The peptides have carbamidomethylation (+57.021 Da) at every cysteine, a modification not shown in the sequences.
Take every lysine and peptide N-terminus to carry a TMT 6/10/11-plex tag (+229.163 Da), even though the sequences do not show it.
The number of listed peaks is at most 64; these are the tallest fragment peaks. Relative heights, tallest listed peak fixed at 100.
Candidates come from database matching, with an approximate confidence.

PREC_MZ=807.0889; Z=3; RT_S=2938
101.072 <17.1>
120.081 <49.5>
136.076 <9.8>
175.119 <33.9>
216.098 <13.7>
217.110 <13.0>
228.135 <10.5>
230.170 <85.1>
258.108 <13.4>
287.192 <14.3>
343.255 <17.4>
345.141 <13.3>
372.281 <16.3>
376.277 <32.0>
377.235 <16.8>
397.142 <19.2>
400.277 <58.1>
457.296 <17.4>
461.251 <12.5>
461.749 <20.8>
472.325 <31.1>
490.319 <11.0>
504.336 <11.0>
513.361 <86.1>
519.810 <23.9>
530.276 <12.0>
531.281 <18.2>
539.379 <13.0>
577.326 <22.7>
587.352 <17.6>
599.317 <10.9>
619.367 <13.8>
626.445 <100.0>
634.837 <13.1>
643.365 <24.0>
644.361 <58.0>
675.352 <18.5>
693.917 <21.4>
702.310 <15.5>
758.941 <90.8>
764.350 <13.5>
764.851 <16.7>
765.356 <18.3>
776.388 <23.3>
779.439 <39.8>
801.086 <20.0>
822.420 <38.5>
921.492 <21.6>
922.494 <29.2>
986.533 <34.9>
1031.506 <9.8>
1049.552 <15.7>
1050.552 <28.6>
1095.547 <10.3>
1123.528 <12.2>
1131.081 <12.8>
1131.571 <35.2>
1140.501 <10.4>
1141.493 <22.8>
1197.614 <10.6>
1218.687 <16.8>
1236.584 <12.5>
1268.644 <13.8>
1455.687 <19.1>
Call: unknown
Observed mass: 2418.245 Da

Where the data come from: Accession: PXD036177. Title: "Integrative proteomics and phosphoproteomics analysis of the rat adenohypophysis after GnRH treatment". The biological source of the sample is Rattus norvegicus. The sample: material: adenohypophysis; multiplexed conditions: negative control and GnRH (gonadorelin) treated. The peptides result from digestion with trypsin. Which instrument and fragmentation? Q Exactive HF and HCD.